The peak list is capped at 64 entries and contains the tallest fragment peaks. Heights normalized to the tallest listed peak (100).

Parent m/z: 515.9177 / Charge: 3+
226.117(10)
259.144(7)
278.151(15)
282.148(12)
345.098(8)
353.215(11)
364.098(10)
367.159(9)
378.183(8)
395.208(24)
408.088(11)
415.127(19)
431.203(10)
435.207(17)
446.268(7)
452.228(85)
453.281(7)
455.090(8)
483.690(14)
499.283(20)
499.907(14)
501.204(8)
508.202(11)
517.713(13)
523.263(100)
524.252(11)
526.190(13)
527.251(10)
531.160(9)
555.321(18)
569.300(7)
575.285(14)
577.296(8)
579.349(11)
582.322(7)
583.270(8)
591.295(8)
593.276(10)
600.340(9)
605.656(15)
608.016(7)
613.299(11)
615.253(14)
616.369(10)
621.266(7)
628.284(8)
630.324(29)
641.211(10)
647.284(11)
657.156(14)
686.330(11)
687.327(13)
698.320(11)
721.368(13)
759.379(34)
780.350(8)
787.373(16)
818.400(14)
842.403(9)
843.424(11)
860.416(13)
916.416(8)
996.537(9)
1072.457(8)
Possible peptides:
  KEQIMETYAGYGR | high
Mods: none
Chemical formula: C67H104N18O22S
Monoisotopic mass: 1544.7293 Da
Precursor error: +1.3 ppm
Matched intensity: 42%
Bonds covered: 7 of 12
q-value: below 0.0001
Source protein: TonB-dependent receptor (CCNA_01830, A0A0H3CAE7)
Protein's organism: Caulobacter vibrioides
Stretches of unproven order: K1-I4, Y11-R13
Peak assignments: y3-NH3 = 378.183, y3 = 395.208, y4-NH3 = 435.207, y4 = 452.228, b4 = 499.283, y5 = 523.263, b5-NH3 = 613.299, b5 = 630.324, y6 = 686.330, b6 = 759.379, y7 = 787.373, b7-H2O = 842.403, b7 = 860.416, y8 = 916.416

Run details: The sample was prepared from Caulobacter vibrioides NA1000. Sample details: strain: NA1000; material: whole cells. Protein cleavage by trypsin. Tandem mass spectra were obtained on timsTOF Pro.